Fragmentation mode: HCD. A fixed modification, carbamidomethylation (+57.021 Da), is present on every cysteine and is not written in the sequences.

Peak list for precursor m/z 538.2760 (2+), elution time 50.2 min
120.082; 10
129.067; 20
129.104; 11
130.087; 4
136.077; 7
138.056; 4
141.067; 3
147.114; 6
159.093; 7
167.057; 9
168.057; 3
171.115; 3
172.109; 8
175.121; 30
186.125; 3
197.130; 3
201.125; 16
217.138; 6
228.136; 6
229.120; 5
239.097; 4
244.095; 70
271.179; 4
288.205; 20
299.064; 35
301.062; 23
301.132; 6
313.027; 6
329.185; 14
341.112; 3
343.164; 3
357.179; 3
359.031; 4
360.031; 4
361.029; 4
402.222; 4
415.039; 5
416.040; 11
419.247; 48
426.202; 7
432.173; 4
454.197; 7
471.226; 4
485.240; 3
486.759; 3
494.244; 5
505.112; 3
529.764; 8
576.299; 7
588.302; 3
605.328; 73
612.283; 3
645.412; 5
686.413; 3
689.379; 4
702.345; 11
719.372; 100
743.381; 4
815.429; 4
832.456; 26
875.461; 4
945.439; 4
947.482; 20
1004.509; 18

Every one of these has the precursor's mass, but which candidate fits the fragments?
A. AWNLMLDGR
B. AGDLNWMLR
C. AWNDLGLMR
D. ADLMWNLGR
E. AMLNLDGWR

The answer is B. Matched b and y ion counts: 2 for A, 12 for B, 3 for C, 2 for D and 2 for E.

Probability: 99%
Marked peaks:
129.07 b2
159.09 imm(W)
175.12 y1
201.13 int DL-CO
228.14 int LN
229.12 int DL
244.10 b3
271.18 y2-NH3
288.21 y2
301.13 int NW
329.19 a4
343.16 int DLN
357.18 b4
402.22 y3-NH3
419.25 y3
432.17 int NWM
454.20 b5-NH3
471.23 b5
494.24 y8-NH3^2+
529.76 precursor-NH3^2+
588.30 y4-NH3
605.33 y4
702.35 y5-NH3
719.37 y5
815.43 y6-NH3
832.46 y6
947.48 y7
1004.51 y8